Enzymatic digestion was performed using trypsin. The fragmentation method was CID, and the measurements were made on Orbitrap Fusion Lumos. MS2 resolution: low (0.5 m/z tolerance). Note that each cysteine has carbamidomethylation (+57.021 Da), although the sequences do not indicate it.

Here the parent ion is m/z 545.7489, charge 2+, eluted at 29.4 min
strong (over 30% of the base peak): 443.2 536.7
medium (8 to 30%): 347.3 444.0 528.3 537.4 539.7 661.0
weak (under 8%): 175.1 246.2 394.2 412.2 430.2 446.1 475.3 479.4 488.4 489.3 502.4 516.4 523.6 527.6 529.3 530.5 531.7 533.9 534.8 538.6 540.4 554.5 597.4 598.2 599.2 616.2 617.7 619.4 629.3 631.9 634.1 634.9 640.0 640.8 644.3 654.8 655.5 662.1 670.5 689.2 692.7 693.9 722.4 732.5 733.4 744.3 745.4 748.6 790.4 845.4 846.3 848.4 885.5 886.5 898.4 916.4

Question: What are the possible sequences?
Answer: (pyro)-QGSSSWQTAR, probability 0.99

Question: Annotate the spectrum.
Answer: 536.7 parent-H2O 2+, 347.3 y3, 744.3 b7, 475.3 y4, 598.2 b6-H2O, 845.4 b8, 246.2 y2, 745.4 b7 iso1, 898.4 b9-H2O, 916.4 b9, 175.1 y1, 748.6 y6, 412.2 b5-H2O, 616.2 b6, 846.3 b8 iso1, 430.2 b5

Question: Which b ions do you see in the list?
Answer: b5, b6, b7, b8 and b9.